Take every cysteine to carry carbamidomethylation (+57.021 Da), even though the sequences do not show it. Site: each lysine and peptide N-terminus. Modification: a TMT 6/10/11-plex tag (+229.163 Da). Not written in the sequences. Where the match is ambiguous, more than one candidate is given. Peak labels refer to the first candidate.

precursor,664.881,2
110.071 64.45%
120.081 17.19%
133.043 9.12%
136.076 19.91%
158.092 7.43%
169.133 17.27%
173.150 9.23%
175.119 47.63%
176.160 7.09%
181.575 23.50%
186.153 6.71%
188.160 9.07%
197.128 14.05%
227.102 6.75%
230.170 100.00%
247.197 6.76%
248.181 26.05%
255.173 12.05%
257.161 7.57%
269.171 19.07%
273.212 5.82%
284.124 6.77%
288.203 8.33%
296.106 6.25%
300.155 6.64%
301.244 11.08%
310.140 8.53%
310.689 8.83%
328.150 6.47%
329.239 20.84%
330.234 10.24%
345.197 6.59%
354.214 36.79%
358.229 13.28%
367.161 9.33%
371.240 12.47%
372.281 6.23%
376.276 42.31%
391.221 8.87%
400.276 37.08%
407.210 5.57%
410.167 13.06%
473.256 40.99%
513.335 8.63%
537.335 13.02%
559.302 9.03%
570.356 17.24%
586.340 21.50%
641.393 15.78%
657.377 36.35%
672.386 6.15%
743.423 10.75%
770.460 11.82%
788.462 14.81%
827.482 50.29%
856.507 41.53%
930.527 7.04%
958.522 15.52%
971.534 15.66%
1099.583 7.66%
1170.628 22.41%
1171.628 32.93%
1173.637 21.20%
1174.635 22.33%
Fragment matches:
whole tag: 230.170
b6: 827.482
y1: 175.119
y8: 856.507
b2: 473.256
y3-NH3: 354.214
b4: 657.377
b3: 586.340
y9: 971.534
b7: 958.522
b1: 358.229
y3: 371.240
b5: 770.460
y7: 743.423
a1: 330.234
y5: 559.302
y2-NH3: 257.161
y1-NH3: 158.092
a7: 930.527
int(DLA): 300.155
y6: 672.386
Peptide call: QDLALGMPVR (confidence 0.99)
PTMs: only the fixed ones | Elemental formula: C55[13C]4H102N15[15N]O16S | Calculated monoisotopic mass: 1327.7485 Da | Backbone bonds with an ion: 8 of 9 | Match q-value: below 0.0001 | Source protein: Protein zyg-11 homolog B (Zyg11b, Q3UFS0) | Protein positions: 393-402

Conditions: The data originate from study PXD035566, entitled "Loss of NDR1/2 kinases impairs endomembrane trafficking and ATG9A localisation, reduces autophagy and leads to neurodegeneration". Sample: Mus musculus. Experimental condition: strain: C57BL/6J background; material: hippocampus; time: postnatal day 20; extract: total proteome (phospho-enrichment flow-through), high-pH reversed-phase fraction; tmt mix: 5 control and 5 Ndr1/2 double knockout hippocampi; fraction: high-pH fraction 4. Protein cleavage by trypsin. Fragmentation by HCD; spectra measured on Orbitrap Eclipse.